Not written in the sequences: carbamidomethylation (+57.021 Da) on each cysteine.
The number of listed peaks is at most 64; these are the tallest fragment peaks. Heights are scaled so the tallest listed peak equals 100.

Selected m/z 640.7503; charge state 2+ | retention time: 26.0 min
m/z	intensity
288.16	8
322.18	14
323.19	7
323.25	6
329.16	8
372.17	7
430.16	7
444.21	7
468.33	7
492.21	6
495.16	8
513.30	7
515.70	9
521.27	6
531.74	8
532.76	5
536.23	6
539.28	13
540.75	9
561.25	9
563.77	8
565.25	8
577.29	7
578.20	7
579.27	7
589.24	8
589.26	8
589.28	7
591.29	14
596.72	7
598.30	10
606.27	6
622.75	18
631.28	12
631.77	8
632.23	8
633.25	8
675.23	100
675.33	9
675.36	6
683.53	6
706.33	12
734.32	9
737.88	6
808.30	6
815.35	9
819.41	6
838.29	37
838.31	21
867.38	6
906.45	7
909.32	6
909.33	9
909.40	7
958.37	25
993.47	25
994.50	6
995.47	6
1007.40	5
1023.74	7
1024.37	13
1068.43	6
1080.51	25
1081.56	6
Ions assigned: y4 (675.23); y5 (838.29); y6 (909.33); b3 (372.17); b5 (606.27); y8-NH3^2+ (596.72); b5-NH3 (589.24); prec-NH3^2+ (632.23)
Best candidate: AWNAYPY(ph)CR - fairly confident, 90%
Modifications: phosphorylation on Y7
Elemental formula: C55H74N15O17PS
Precursor mass error: +1.2 ppm
Intensity explained: 26%
Bonds covered: 3 of 8
Measured neutral mass: 1279.486 Da
Order taken from the database: A1-N3, P6-R9

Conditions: In terms of species, the sample is from Homo sapiens. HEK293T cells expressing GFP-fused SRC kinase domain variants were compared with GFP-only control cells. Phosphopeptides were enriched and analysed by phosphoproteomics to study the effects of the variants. Recorded for this sample: strain: HEK293T; material: cell lysate; extract: TiO2 phosphopeptide enrichment. The protease used was trypsin.